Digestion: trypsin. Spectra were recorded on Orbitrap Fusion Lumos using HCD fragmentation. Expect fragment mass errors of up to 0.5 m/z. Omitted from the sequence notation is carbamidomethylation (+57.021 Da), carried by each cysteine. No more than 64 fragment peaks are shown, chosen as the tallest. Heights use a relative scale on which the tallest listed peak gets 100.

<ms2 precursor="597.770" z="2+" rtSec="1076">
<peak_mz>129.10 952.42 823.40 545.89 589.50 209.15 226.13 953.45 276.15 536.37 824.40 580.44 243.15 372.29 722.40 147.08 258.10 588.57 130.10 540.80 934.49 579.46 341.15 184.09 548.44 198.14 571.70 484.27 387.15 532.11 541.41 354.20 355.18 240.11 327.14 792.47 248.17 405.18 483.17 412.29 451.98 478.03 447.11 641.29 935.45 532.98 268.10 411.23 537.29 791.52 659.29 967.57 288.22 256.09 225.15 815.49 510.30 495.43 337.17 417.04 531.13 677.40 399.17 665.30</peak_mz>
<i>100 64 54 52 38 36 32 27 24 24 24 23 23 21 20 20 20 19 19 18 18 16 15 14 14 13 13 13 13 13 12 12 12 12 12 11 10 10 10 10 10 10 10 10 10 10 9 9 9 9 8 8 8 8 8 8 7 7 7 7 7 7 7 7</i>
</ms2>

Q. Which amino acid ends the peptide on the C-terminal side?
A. It is lysine (K).

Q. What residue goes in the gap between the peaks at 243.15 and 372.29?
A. The match is glutamate (E): gap 129.14, residue mass 129.04.

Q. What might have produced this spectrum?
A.
1. NKETGEMEEK: 99%

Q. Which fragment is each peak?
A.
  129.10 y1-H2O
  952.42 y8
  823.40 y7
  226.13 b2-NH3
  953.45 y8 iso1
  276.15 y2
  536.37 y4
  824.40 y7 iso1
  243.15 b2
  372.29 b3
  722.40 y6
  147.08 y1
  258.10 y2-H2O
  540.80 y9(2+)
  354.20 b3-H2O
  405.18 y3
  412.29 y7(2+)
  641.29 b6-H2O
  537.29 y4 iso1
  659.29 b6
  225.15 b2-H2O
  665.30 y5